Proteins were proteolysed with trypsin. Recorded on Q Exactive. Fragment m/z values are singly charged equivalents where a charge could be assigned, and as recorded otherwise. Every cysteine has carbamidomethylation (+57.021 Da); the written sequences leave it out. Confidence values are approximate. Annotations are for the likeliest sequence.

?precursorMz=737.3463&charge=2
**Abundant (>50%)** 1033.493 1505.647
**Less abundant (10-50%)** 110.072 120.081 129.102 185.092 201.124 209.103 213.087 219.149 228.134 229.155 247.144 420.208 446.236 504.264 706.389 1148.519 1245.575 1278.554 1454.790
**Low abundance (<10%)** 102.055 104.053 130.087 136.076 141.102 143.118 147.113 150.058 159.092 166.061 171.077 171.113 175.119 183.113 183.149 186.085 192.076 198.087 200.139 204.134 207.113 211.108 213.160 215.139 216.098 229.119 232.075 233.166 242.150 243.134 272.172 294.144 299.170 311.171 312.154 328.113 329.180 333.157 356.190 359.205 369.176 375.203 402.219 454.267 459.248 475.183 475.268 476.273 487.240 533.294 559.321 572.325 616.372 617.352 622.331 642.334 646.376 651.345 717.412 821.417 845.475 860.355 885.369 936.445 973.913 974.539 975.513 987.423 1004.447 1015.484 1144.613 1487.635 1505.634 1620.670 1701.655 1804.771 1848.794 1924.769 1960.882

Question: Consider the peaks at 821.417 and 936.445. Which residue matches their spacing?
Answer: Observed difference: 115.028. Matching residue: aspartate (D). Residue mass: 115.027.

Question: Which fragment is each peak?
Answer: 175.12 = y1, 272.17 = y2, 359.21 = y3, 446.24 = y4, 559.32 = y5, 706.39 = y6, 821.42 = y7, 936.45 = y8, 1033.49 = y9, 1148.52 = y10, 1245.58 = y11, 229.12 = b2, 1015.48 = y9-H2O, 211.11 = b2-H2O, 102.06 = a1, 201.12 = a2, 312.15 = int(VPD), 328.11 = int(DPD), 475.18 = int(PDDF), 120.08 = immonium F

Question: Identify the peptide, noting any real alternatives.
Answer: EVPDPDDFISSPR
Confidence: 0.99

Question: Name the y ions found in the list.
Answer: y1, y2, y3, y4, y5, y6, y7, y8, y9, y10 and y11.